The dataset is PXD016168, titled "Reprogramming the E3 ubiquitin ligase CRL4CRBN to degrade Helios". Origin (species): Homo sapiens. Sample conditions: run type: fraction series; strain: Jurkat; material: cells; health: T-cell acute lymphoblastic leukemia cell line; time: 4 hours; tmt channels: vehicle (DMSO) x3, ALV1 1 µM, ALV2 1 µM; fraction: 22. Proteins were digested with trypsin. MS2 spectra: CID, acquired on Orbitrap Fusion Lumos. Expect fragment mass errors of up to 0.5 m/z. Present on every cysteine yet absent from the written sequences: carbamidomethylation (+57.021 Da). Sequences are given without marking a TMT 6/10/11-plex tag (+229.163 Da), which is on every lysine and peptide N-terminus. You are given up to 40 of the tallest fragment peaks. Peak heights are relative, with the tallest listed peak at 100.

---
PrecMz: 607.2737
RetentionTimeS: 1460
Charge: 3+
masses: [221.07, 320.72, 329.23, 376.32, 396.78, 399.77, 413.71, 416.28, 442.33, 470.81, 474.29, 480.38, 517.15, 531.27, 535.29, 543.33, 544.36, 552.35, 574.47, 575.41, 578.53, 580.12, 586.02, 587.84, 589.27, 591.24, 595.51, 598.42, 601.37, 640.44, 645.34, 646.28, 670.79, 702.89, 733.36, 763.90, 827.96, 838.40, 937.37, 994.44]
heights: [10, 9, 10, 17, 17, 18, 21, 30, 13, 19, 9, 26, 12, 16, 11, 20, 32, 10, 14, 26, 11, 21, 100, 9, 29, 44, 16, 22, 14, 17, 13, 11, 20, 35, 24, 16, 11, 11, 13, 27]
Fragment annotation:
- 320.72: b3²⁺
- 329.23: y3
- 413.71: b4²⁺
- 416.28: y4
- 442.33: b5²⁺
- 470.81: b6²⁺
- 480.38: b2
- 531.27: y5
- 535.29: b7-H2O²⁺
- 544.36: b7²⁺
- 587.84: b8²⁺
- 601.37: p-H2O³⁺
- 640.44: b3
- 645.34: b9²⁺
- 646.28: y6
- 670.79: y12²⁺
- 702.89: b10²⁺
- 733.36: y7
- 937.37: y9
- 994.44: y10
Hits:
1) IHCWGGM(ox)SDDSPGR (0.99)
Chemical formula: C72[13C]4H115N22[15N]O25S2
Theoretical neutral mass: 1818.7980 Da
Precursor error: +0.7 ppm
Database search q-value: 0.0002